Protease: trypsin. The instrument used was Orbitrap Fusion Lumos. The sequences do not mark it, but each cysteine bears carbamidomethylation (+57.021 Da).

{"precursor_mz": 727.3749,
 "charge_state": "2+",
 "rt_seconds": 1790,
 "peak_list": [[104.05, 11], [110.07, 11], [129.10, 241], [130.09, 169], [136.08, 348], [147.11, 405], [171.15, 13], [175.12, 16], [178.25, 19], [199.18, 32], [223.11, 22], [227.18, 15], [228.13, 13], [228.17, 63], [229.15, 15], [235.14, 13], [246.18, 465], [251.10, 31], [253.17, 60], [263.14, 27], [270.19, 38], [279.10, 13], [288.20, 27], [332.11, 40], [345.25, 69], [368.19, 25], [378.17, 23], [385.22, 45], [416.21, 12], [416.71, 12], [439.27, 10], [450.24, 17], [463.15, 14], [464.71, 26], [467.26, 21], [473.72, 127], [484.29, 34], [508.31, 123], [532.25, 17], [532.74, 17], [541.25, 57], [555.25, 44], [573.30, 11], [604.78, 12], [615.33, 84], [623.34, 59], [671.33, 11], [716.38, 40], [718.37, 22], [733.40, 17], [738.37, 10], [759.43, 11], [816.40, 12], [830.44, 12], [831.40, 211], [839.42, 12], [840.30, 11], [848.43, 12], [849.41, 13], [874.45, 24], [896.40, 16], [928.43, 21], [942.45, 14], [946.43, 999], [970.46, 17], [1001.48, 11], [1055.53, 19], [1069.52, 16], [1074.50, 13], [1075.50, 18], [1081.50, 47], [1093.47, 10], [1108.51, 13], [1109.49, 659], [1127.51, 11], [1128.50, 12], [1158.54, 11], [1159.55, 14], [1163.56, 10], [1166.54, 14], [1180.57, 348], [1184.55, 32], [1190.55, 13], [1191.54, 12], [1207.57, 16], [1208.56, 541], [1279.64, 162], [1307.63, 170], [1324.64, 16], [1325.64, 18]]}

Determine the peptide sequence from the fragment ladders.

Taking the precursor at m/z 727.3749 with its charge of 2+, we get a neutral mass of 1452.735 Da.

y fragments, read from the C-terminus, starting with one water and one proton (19.018):
y1 147.11: +128.09 = K
y2 246.18: +99.07 = V
y3 345.25: +99.07 = V
y4 508.31: +163.06 = Y
y5 623.34: +115.03 = D
y6 738.37: +115.03 = D
y7 839.42: +101.05 = T
y8 970.46: +131.04 = M
y9 1069.52: +99.06 = V
y10 1184.55: +115.03 = D
Going from the last y ion to the whole peptide (MH+): 269.19 = a gap, perhaps L/I + R

b ladder (N-terminus first), start = proton (1.007):
b2 270.19: +269.18 = a gap, perhaps L/I + R
b3 385.22: +115.03 = D
b4 484.29: +99.07 = V
b5 615.33: +131.04 = M
b6 716.38: +101.05 = T
b7 831.40: +115.02 = D
b8 946.43: +115.03 = D
b9 1109.49: +163.06 = Y
b10 1208.56: +99.07 = V
b11 1307.63: +99.07 = V
The last b ion falls 128.10 short of MH+ minus water, which corresponds to K

Putting the steps together: [269.18]DVMTDDYVVK. This is not a full sequence.

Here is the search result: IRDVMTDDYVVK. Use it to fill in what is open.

The gap of 269.18 is IR, calculated 269.185.
The whole peptide comes to 1452.728 Da, against 1452.735 measured.

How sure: 99%
Peak assignments:
104.05: immonium M
129.10: y1-H2O
130.09: y1-NH3
136.08: immonium Y
147.11: y1
228.17: y2-H2O
229.15: y2-NH3
235.14: YV-CO internal
246.18: y2
251.10: DY-CO internal
253.17: b2-NH3
263.14: YV internal
270.19: b2
279.10: DY internal
332.11: TDD internal
345.25: y3
368.19: b3-NH3
378.17: DYV internal
385.22: b3
416.21: b7(2+)
416.71: b7(2+) isotope
463.15: MTDD internal
464.71: b8-H2O(2+)
467.26: b4-NH3
473.72: b8(2+)
484.29: b4
508.31: y4
555.25: b9(2+)
604.78: b10(2+)
615.33: b5
623.34: y5
716.38: b6
718.37: precursor-H2O(2+)
738.37: y6
831.40: b7
839.42: y7
928.43: b8-H2O
946.43: b8
970.46: y8
1069.52: y9
1081.50: a9
1109.49: b9
1166.54: y10-H2O
1180.57: a10
1184.55: y10
1190.55: b10-H2O
1191.54: b10-NH3
1208.56: b10
1279.64: a11
1307.63: b11